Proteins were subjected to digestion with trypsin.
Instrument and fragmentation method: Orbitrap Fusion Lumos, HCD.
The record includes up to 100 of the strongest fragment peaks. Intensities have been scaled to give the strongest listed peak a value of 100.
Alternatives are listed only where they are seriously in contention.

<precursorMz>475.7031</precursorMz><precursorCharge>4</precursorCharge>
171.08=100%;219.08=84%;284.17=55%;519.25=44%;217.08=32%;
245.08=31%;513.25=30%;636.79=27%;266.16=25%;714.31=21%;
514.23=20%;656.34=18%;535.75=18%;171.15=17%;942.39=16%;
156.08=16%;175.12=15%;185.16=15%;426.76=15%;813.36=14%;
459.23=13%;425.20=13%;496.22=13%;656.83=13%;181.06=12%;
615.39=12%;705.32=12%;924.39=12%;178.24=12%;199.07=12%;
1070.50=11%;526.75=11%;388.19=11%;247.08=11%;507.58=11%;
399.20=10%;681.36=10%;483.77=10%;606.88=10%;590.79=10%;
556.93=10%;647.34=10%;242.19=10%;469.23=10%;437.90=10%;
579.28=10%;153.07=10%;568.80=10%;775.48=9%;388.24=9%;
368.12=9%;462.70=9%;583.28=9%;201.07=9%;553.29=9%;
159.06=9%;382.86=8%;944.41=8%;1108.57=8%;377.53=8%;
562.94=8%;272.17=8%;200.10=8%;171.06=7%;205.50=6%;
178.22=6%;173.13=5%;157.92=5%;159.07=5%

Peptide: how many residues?
Length: 15 residues.

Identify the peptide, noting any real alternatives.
{"DMDELKKEVS(ph)MDDHK": "almost certain, 99%"}

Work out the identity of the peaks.
y2	284.17
y3	399.20
y3²⁺	200.10
y4	514.23
y11²⁺	705.32
b2	247.08
y2-H2O	266.16
y4-H2O	496.22
y7-H3PO4	813.36
y8-H3PO4	942.39
y9-H3PO4	1070.50
y9-H3PO4²⁺	535.75
y11-H3PO4²⁺	656.34
b6-H2O	714.31
b10-H3PO4²⁺	579.28
a2	219.08
int. DDH	368.12